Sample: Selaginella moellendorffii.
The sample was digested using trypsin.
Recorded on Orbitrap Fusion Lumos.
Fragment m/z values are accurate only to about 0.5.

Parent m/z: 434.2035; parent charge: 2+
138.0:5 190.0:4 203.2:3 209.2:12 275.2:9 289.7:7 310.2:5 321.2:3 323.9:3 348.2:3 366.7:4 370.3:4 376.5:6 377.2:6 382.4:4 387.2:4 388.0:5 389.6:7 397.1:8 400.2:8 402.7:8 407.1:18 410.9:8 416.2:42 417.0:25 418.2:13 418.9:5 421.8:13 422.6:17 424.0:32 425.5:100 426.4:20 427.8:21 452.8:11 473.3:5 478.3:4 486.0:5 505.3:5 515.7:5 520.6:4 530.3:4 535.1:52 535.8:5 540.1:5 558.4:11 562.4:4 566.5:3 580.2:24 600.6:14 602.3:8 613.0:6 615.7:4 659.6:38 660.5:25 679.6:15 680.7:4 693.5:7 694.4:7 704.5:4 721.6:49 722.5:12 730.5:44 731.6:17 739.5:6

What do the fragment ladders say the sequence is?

With m/z 434.2035 and charge 2+, the precursor has a neutral mass of 866.392 Da.

y series, reading in from the C-terminus, initial value water plus a proton (19.018):
y2 310.2: +291.2 = a gap consistent with K/Q + Y
y3 473.3: +163.1 = Y
y4 602.3: +129.0 = E
y5 659.6: +57.3 = G
y6 730.5: +70.9 = A
Last y ion to whole peptide (MH+): 136.9 = H

b series, N-terminal end first, starting from the mass of a proton (1.007):
b2 209.2: +208.2 = a gap consistent with A + H
b? 558.4: +349.2 = a gap consistent with W + Y
b? 721.6: +163.2 = Y
Subtract the last b ion from the whole peptide (MH+, less water): 127.8 = K/Q

HAGEYYK, calculated mass 866.392 Da, is the peptide that was matched. Telling K from Q takes more than these masses.

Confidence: 99%
Labelled peaks:
mz,ion
209.2,b2
310.2,y2
425.5,p-18(2+)
473.3,y3
558.4,b5
602.3,y4
659.6,y5
721.6,b6
722.5,b6 isotope
730.5,y6
731.6,y6 isotope